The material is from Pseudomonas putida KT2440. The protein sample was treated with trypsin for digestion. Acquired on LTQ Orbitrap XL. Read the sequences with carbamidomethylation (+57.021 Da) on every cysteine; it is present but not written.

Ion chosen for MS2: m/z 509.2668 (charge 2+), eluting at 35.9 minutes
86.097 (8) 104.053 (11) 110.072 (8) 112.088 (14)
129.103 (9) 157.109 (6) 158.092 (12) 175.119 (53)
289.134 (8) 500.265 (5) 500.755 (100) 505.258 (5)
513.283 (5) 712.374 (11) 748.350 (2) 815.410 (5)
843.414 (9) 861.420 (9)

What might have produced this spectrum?
RLNEQAMR
Chance of being right: 99%

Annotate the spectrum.
86.097 [L/I immonium]; 104.053 [M immonium]; 112.088 [R-NH3 immonium]; 157.109 [y1-H2O]; 158.092 [y1-NH3]; 175.119 [y1]; 289.134 [y2-NH3]; 500.265 [parent-H2O^2]; 500.755 [parent-NH3^2]; 505.258 [y4]; 513.283 [b4]; 712.374 [b6]; 748.350 [y6]; 843.414 [b7]; 861.420 [y7]

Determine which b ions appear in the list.
b4, b6 and b7.

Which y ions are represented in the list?
y1, y4, y6 and y7.